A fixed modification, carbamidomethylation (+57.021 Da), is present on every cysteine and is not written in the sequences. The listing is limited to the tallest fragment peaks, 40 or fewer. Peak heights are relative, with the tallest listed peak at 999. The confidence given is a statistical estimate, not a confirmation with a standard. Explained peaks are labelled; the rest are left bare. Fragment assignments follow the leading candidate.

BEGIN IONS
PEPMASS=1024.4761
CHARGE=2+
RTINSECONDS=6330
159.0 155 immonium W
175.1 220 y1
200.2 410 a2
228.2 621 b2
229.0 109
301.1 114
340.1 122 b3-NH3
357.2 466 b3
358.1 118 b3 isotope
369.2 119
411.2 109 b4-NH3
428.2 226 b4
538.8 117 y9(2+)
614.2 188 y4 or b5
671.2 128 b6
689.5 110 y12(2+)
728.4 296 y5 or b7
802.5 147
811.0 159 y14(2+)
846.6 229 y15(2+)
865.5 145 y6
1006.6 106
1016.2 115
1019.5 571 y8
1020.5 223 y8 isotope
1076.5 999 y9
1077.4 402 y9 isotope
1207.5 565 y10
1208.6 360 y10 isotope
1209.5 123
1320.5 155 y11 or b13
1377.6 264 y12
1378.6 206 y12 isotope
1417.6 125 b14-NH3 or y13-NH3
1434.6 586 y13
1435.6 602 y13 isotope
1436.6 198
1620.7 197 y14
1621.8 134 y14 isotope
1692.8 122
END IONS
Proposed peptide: NLEAWGGLMGPGHNYFER
ID confidence: 0.99
Matched intensity: 89%
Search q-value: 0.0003
Protein match: PLAT domain-containing protein (LOC101262805, A0A3Q7G505)
Order not fixed by the main ion series: N1-L2, G7-L8, P11-G12, H13-E17

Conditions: The sample is from Solanum lycopersicum. Experimental condition: strain: Micro-Tom; material: fruit plastoglobules. Digestion: trypsin. Instrument used: Orbitrap Exploris 480. Low-resolution MS/MS; allow 0.5 m/z on fragment masses.